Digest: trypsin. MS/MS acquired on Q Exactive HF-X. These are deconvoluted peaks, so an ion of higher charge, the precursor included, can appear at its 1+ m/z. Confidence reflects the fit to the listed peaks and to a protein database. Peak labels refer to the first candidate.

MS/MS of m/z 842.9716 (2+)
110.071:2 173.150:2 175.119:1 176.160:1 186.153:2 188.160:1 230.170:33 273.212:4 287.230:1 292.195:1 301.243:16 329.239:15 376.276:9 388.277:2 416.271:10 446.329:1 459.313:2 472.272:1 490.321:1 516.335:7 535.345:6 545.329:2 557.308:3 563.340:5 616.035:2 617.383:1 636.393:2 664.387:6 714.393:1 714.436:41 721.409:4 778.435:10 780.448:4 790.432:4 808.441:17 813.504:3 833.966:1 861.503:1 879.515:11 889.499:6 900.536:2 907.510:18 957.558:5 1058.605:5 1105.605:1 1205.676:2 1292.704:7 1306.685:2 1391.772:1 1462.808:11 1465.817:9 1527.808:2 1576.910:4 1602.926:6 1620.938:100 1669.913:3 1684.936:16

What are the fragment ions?
m/z 714.436: y5-CH4SO
m/z 230.170: intact tag
m/z 907.510: b7
m/z 808.441: b6
m/z 301.243: a1
m/z 1684.936: precursor
m/z 329.239: b1
m/z 879.515: a7
m/z 778.435: y5
m/z 416.271: b2
m/z 376.276: y1
m/z 1292.704: y11-CH4SO
m/z 516.335: y3-CH4SO
m/z 664.387: b4
m/z 889.499: b7-H2O
m/z 535.345: a3
m/z 563.340: b3
m/z 1058.605: y9-CH4SO
m/z 957.558: y8-CH4SO
m/z 721.409: b5
m/z 780.448: a6
m/z 790.432: b6-H2O
m/z 813.504: y6-CH4SO
m/z 459.313: y2-CH4SO
m/z 1205.676: y10-CH4SO
m/z 900.536: y7-CH4SO
m/z 388.277: a2
m/z 636.393: a4
m/z 545.329: b3-H2O
m/z 617.383: y4-CH4SO
m/z 833.966: precursor-H2O 2+
m/z 1105.605: b9

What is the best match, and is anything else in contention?
[TMT6plex]-VSFTGSVPTGM[Oxidation]K[TMT6plex]
Est. probability: 0.99